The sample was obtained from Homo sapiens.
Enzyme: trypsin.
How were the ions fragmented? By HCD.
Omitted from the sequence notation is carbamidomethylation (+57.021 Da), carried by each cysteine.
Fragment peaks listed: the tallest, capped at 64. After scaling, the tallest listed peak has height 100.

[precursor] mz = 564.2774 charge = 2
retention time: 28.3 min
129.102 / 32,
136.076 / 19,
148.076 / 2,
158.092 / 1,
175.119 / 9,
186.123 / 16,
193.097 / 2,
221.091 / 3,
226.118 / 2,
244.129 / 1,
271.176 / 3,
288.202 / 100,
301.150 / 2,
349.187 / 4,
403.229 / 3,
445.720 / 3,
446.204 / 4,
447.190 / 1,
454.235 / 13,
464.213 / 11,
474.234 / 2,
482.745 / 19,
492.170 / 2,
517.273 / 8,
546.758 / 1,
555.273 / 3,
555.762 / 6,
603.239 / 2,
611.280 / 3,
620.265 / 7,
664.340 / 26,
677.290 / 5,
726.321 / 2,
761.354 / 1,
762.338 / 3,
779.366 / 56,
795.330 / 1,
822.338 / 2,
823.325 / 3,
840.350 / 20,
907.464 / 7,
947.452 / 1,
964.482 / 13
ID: YGKDFNDIR
How sure: confident
Calculated monoisotopic mass: 1126.5407 Da; Share of listed intensity explained: 87%; Precursor neutral mass: 1126.540 Da; Residues the ladder does not order: none
Annotated peaks: y1 at 175.119, y2 at 288.202, y3 at 403.229, y4 at 517.273, y5 at 664.340, y6 at 779.366, y7 at 907.464, y7++ at 454.235, y8 at 964.482, y8++ at 482.745, b2 at 221.091, b3 at 349.187, b4 at 464.213, b5 at 611.280, b7 at 840.350, y1-NH3 at 158.092, y2-NH3 at 271.176, y6-H2O at 761.354, y6-NH3 at 762.338, y7-NH3++ at 445.720, y8-NH3 at 947.452, y8-NH3++ at 474.234, b4-H2O at 446.204, b4-NH3 at 447.190, b7-H2O at 822.338, b7-NH3 at 823.325, a2 at 193.097, prec-H2O++ at 555.273, prec-NH3++ at 555.762, int. GK at 186.123, int. KD at 244.129, int. GKD at 301.150, int. DFND at 492.170, immonium Y at 136.076